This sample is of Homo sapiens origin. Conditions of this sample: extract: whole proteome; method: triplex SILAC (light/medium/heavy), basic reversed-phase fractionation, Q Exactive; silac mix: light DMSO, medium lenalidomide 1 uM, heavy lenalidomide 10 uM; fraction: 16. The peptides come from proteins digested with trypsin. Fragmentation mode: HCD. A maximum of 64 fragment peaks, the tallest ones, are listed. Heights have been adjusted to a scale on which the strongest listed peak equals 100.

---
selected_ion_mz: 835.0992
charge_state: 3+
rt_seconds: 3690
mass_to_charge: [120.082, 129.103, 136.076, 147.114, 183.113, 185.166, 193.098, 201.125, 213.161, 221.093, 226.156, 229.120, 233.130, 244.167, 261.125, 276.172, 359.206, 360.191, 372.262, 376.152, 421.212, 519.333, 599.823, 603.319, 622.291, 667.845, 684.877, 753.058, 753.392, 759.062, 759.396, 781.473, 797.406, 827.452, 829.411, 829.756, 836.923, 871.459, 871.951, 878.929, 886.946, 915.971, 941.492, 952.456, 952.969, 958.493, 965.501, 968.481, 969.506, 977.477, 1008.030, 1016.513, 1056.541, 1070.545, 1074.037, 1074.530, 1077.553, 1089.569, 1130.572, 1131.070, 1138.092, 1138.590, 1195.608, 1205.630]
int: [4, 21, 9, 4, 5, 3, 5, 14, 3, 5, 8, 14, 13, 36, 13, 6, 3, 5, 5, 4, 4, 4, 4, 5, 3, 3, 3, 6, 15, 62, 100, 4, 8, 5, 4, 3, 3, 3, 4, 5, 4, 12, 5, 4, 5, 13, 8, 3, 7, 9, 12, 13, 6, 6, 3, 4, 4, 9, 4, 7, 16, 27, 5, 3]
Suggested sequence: IDPYVFDREGLKEC(+57.02)YVFKPK
Confidence: near certain, 99%
Alternative assignments: none found
Modifications: carbamidomethylation on C14
Elemental formula: C117H175N27O32S
Monoisotopic mass: 2502.2617 Da
Precursor mass error: +5.6 ppm
Share of listed intensity explained: 68%
Backbone bonds with an ion: 15 of 19
Species: Homo sapiens
Measured neutral mass: 2502.276 Da
Peak identities:
y1	147.114
y2	244.167
y3	372.262
y4	519.333
y6	781.473
y7	941.492
y8	1070.545
y9²⁺	599.823
y11²⁺	684.877
y13²⁺	827.452
y15²⁺	958.493
y16²⁺	1008.030
y17²⁺	1089.569
y18²⁺	1138.092
y18³⁺	759.062
y19²⁺	1195.608
y19³⁺	797.406
b2	229.120
b18²⁺	1130.572
y1-H2O	129.103
y2-H2O	226.156
a2	201.125
int PYV	360.191
int DPY	376.152
int PYVFD	622.291
immonium F	120.082
immonium Y	136.076
y18³⁺+i	759.396
b18²⁺+i	1131.070
y18²⁺+i	1138.590